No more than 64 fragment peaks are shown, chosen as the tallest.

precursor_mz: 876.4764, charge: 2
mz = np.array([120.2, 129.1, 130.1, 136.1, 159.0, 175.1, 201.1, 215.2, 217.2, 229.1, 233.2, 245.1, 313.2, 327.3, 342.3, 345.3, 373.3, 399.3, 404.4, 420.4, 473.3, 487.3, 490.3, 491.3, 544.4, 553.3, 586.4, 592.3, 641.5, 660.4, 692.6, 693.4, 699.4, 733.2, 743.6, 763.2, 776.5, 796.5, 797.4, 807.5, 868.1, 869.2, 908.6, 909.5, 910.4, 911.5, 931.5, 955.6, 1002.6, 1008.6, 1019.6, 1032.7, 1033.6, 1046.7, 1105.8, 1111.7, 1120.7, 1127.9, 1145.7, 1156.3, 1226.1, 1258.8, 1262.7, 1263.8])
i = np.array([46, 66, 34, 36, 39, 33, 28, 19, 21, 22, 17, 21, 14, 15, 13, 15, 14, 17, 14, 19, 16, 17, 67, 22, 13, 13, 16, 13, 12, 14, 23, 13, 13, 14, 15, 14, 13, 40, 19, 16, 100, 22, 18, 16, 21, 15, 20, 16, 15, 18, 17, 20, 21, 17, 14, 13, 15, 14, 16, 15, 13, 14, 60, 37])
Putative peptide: RFADAASLLLSLMTSR - high
Modified residues: none
Elemental formula: C76H130N22O23S
Error: -1.0 ppm
Matched intensity: 33%
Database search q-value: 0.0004
Protein match: Nuclear pore complex protein Nup85 (NUP85, Q9BW27)
Taxon: Homo sapiens
Order taken from the database: R1-D4, L10-S11, M13-S15
Fragment assignments:
ion	m/z
y1	175.1
y7	807.5
y9	1033.6
y10	1120.7
y12	1262.7
b4	490.3
b11	1145.7
b12	1258.8
y2-NH3	245.1
y3-H2O	345.3
b4-NH3	473.3
b5-NH3	544.4
a1	129.1
immonium F	120.2
b4+i	491.3
y12+i	1263.8

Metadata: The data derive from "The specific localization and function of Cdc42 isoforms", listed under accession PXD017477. The sample comes from Homo sapiens. Sample conditions: strain: HEK; material: cell lysate; extract: GFP-Trap immunoprecipitation, on-bead trypsin/LysC digest; time: 2 days after transfection. Peptides were generated by digestion with trypsin. These are HCD spectra acquired on Orbitrap Fusion. Expect fragment mass errors of up to 0.5 m/z.